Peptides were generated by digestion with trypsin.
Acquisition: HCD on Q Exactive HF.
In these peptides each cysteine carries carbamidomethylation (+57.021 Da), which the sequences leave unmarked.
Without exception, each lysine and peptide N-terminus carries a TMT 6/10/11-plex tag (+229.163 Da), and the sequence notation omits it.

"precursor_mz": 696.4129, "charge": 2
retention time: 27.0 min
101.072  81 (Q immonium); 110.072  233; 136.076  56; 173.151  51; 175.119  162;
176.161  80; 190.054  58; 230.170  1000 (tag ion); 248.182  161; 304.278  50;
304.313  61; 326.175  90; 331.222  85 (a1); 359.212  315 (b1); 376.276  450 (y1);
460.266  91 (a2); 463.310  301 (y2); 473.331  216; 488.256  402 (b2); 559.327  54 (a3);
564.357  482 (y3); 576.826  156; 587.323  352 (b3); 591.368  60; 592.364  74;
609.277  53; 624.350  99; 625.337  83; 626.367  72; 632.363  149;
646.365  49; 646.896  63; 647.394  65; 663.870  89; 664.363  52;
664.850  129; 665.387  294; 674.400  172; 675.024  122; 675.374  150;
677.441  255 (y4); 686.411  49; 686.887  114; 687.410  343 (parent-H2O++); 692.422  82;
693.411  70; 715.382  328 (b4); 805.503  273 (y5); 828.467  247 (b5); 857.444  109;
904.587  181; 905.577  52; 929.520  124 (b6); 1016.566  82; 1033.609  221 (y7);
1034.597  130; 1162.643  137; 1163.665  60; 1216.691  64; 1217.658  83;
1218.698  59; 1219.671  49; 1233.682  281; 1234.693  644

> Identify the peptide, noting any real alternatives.
EEVQLTSK
How sure: 0.99

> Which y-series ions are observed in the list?
y1, y2, y3, y4, y5 and y7.

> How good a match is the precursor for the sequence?
The m/z should be 696.4109 in theory, so the error is +2.8 ppm.